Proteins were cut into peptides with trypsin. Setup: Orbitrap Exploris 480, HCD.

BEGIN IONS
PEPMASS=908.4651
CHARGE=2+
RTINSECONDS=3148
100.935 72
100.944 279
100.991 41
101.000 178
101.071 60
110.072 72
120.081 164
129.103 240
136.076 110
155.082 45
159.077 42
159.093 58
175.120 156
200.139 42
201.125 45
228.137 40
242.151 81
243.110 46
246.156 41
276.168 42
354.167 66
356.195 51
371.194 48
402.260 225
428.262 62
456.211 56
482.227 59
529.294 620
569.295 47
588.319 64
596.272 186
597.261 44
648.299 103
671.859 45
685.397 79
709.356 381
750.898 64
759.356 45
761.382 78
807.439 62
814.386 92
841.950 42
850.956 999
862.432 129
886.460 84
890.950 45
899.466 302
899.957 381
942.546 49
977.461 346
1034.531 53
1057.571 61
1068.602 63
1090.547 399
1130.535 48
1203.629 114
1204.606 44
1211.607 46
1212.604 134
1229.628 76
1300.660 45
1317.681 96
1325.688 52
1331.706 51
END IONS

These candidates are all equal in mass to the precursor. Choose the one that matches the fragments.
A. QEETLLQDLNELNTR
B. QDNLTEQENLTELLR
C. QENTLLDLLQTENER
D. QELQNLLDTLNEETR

D, which is QELQNLLDTLNEETR. In terms of matched b and y ions, the counts are 2 for A, 1 for B, 3 for C and 10 for D.

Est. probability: 98%
Labelled peaks: 175.120 is y1 | 276.168 is y2 | 648.299 is y5 | 761.382 is y6 | 862.432 is y7 | 977.461 is y8 | 1090.547 is y9 | 1203.629 is y10 | 1317.681 is y11 | 371.194 is b3 | 354.167 is b3-NH3 | 482.227 is b4-NH3 | 596.272 is b5-NH3 | 709.356 is b6-NH3 | 101.071 is a1 | 899.466 is precursor-H2O(2+) | 899.957 is precursor-NH3(2+) | 356.195 is internal-LQN